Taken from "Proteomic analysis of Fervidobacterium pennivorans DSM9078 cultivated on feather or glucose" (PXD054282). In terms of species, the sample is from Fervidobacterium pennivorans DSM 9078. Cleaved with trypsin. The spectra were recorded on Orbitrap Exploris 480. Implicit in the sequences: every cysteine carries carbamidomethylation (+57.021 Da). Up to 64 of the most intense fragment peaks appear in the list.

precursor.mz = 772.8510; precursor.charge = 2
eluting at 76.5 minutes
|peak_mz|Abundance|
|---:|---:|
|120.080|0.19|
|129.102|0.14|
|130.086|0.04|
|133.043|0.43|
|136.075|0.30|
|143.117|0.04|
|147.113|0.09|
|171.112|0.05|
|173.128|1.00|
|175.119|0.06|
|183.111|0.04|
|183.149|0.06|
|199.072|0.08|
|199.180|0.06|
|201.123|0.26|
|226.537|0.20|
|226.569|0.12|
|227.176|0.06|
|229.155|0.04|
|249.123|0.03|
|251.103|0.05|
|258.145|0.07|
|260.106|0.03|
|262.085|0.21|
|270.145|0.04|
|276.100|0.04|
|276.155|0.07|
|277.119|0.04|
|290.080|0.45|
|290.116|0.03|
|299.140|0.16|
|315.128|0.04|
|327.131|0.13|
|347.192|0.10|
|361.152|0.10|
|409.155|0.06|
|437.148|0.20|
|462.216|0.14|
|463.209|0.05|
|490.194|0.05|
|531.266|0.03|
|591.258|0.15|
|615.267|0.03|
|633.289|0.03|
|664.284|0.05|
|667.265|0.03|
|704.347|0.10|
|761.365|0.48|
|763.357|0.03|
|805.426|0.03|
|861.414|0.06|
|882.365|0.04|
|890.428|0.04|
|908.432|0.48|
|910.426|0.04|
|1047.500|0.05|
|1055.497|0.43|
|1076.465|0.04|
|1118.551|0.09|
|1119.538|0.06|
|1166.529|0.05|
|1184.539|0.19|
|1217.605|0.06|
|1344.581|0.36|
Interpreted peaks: 147.113 [y1] | 276.155 [y2] | 347.192 [y3] | 462.216 [y4] | 591.258 [y5] | 704.347 [y6] | 761.365 [y7] | 908.432 [y8] | 1055.497 [y9] | 1184.539 [y10] | 1344.581 [y11] | 201.123 [b2] | 361.152 [b3] | 490.194 [b4] | 129.102 [y1-H2O] | 130.086 [y1-NH3] | 258.145 [y2-H2O] | 890.428 [y8-H2O] | 1166.529 [y10-H2O] | 664.284 [y11-NH3 2+] | 183.111 [b2-H2O] | 173.128 [a2] | 143.117 [GL-CO internal] | 171.112 [GL internal] | 249.123 [EF-CO internal] | 260.106 [VC internal] | 262.085 [CE-CO internal] | 277.119 [EF internal] | 290.080 [CE internal] | 437.148 [CEF internal] | 120.080 [immonium F] | 133.043 [immonium C(cam)]
Putative IDs:
* TVCEFFGLEDAEK, 0.99
Theoretical neutral mass: 1543.6865 Da
Precursor mass error: +0.6 ppm
Explained intensity: 73%
Protein: Asp23/Gls24 family envelope stress response protein (Ferpe_0903, H9UBX1)
Position in protein: 18-30
Organism: Fervidobacterium pennivorans
Precursor neutral mass: 1543.687 Da